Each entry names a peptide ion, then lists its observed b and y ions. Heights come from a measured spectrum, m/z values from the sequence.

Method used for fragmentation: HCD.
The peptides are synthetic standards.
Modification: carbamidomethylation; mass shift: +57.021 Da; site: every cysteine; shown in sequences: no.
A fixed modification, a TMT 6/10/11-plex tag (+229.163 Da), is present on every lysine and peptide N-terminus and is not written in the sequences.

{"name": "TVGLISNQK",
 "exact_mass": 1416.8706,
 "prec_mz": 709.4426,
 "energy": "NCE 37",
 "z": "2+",
 "peaks": [[331.218, 96, "b1"], [376.276, 69, "y1"], [430.286, 49, "b2"], [487.308, 85, "b3"], [504.334, 29, "y2"], [600.392, 100, "b4"], [618.377, 31, "y3"], [705.409, 83, "y4"], [713.476, 50, "b5"], [800.508, 20, "b6"], [818.493, 41, "y5"], [914.551, 26, "b7"], [931.577, 23, "y6"], [988.599, 49, "y7"], [1042.609, 11, "b8"], [1087.667, 28, "y8"]]}

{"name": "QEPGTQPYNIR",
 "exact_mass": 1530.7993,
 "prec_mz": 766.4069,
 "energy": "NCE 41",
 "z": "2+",
 "peaks": [[175.119, 78, "y1"], [288.203, 15, "y2"], [358.229, 100, "b1"], [402.246, 8, "y3"], [487.271, 97, "b2"], [565.309, 4, "y4"], [584.324, 4, "b3"], [641.346, 18, "b4"], [662.362, 33, "y5"], [742.393, 25, "b5"], [790.421, 7, "y6"], [870.452, 40, "b6"], [891.468, 4, "y7"], [948.490, 8, "y8"], [967.505, 2, "b7"], [1045.542, 75, "y9"], [1130.568, 3, "b8"], [1174.585, 12, "y10"], [1244.611, 3, "b9"]]}

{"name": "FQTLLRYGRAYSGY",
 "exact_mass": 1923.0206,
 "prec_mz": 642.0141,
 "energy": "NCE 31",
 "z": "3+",
 "peaks": [[377.239, 25, "b1"], [494.811, 100, "b6 2+"], [505.297, 25, "b2"], [560.235, 6, "y5"], [576.342, 12, "b7 2+"], [606.345, 69, "b3"], [659.849, 6, "y11 2+"], [682.904, 6, "b9 2+"], [710.373, 6, "y12 2+"], [719.429, 50, "b4"], [773.358, 19, "y7"], [774.402, 31, "y13 2+"], [799.954, 31, "b11 2+"], [832.513, 6, "b5"], [936.421, 44, "y8"]]}

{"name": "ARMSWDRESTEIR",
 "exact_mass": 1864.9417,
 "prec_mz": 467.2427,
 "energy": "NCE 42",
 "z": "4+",
 "peaks": [[175.119, 100, "y1"], [229.158, 22, "b2 2+"], [288.203, 52, "y2"], [294.678, 2, "b3 2+"], [301.207, 17, "b1"], [338.194, 11, "b4 2+"], [378.201, 4, "b7 3+"], [417.246, 32, "y3"], [421.215, 3, "b8 3+"], [431.234, 7, "b5 2+"], [445.738, 22, "y7 2+"], [488.747, 55, "b6 2+"], [503.252, 11, "y8 2+"], [518.293, 19, "y4"], [526.923, 5, "b11 3+"], [596.291, 11, "y9 2+"], [605.325, 26, "y5"], [639.807, 16, "y10 2+"], [705.328, 7, "y11 2+"], [734.368, 14, "y6"], [976.487, 5, "b6"]]}

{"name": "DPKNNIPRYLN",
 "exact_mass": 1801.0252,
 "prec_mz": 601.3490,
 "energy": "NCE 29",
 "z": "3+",
 "peaks": [[133.061, 9, "y1"], [246.145, 3, "y2"], [345.197, 100, "b1"], [400.258, 4, "b3 2+"], [457.279, 7, "b4 2+"], [514.300, 28, "b5 2+"], [570.843, 42, "b6 2+"], [619.369, 1, "b7 2+"], [662.362, 9, "y5"], [729.425, 66, "y10 2+"], [778.951, 3, "b9 2+"], [889.489, 1, "y7"]]}

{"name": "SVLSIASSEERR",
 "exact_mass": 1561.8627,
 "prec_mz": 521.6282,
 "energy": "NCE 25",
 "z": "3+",
 "peaks": [[166.114, 100, "y2 2+"], [175.119, 29, "y1"], [230.635, 14, "y3 2+"], [616.387, 29, "b4"], [694.883, 29, "b11 2+"], [1232.657, 43, "b10"]]}

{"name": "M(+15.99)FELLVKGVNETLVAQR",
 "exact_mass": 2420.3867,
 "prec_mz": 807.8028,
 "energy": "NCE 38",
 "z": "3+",
 "peaks": [[175.119, 88, "y1"], [303.178, 12, "y2"], [374.215, 28, "y3"], [377.206, 16, "b1"], [473.283, 16, "y4"], [524.274, 4, "b2"], [586.367, 16, "y5"], [653.317, 16, "b3"], [668.409, 16, "b7 2+"], [687.415, 44, "y6"], [696.920, 8, "b8 2+"], [722.428, 40, "y11 2+"], [746.454, 8, "b9 2+"], [766.401, 16, "b4"], [771.962, 44, "y12 2+"], [803.476, 12, "b10 2+"], [828.504, 32, "y13 2+"], [867.997, 4, "b11 2+"], [879.485, 12, "b5"], [885.046, 28, "y14 2+"], [918.521, 12, "b12 2+"], [930.500, 40, "y8"], [949.567, 20, "y15 2+"], [975.063, 8, "b13 2+"], [978.553, 8, "b6"], [1023.101, 40, "y16 2+"], [1024.597, 4, "b14 2+"], [1029.569, 16, "y9"], [1086.590, 100, "y10"], [1443.848, 28, "y11"], [1542.917, 16, "y12"], [1656.001, 8, "y13"]]}

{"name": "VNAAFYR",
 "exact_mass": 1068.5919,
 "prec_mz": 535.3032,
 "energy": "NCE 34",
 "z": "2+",
 "peaks": [[175.119, 100, "y1"], [329.239, 33, "b1"], [338.182, 7, "y2"], [443.282, 14, "b2"], [485.251, 5, "y3"], [514.319, 38, "b3"], [556.288, 7, "y4"], [585.356, 94, "b4"], [627.325, 9, "y5"], [732.424, 88, "b5"], [741.368, 40, "y6"], [895.488, 21, "b6"]]}

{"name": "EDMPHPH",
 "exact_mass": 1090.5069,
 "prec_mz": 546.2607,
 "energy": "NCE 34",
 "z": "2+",
 "peaks": [[156.077, 35, "y1"], [253.130, 100, "y2"], [359.213, 3, "b1"], [390.188, 2, "y3"], [420.200, 25, "b5 2+"], [468.726, 2, "b6 2+"], [474.240, 38, "b2"], [487.241, 2, "y4"], [605.280, 45, "b3"], [618.282, 4, "y5"], [702.333, 18, "b4"], [839.392, 63, "b5"]]}

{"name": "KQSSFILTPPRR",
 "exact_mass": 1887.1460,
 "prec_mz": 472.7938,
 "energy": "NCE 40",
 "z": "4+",
 "peaks": [[175.119, 51, "y1"], [214.640, 3, "y3 2+"], [263.166, 20, "y4 2+"], [294.218, 5, "b1 2+"], [313.690, 4, "y5 2+"], [331.220, 2, "y2"], [358.247, 9, "b2 2+"], [370.232, 4, "y6 2+"], [401.763, 18, "b3 2+"], [428.273, 12, "y3"], [445.279, 81, "b4 2+"], [518.813, 100, "b5 2+"], [525.326, 29, "y4"], [572.019, 2, "b11 3+"], [575.355, 34, "b6 2+"], [587.341, 1, "y10 2+"], [587.428, 2, "b1"], [626.373, 9, "y5"], [631.897, 7, "b7 2+"], [651.370, 2, "y11 2+"], [682.421, 2, "b8 2+"], [739.457, 7, "y6"], [852.541, 3, "y7"], [889.551, 4, "b4"], [1036.619, 5, "b5"], [1149.703, 3, "b6"]]}